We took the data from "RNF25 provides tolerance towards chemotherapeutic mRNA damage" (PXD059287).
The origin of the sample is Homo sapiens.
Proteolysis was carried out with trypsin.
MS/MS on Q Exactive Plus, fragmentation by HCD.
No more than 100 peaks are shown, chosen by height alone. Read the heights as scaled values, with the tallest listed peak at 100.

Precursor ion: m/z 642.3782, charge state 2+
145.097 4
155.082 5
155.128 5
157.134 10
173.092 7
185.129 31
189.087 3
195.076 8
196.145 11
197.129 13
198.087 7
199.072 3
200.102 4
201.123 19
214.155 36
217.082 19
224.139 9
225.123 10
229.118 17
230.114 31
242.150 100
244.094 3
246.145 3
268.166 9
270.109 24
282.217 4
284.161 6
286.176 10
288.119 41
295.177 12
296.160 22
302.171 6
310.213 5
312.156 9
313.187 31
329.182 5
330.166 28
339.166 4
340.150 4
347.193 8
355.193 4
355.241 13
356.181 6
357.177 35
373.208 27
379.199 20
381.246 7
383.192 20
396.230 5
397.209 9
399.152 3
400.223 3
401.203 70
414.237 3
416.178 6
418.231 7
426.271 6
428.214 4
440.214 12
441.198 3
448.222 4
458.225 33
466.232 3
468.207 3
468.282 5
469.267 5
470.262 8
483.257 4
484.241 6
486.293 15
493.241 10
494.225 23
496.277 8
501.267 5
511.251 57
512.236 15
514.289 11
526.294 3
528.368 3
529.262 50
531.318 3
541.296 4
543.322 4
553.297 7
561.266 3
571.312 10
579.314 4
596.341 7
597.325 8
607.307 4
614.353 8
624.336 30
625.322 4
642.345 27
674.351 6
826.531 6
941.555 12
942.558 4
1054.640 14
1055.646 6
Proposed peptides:
1) TQIDGQLFLIK[Label:13C(6)15N(2)]: 35%
Observed mass: 1282.742 Da
Identified fragments:
155.13,y1
230.11,b2
440.21,b4-H2O
441.20,b4-NH3
458.23,b4
528.37,y4
826.53,y7
941.56,y8
942.56,y8 13C
1054.64,y9
1055.65,y9 13C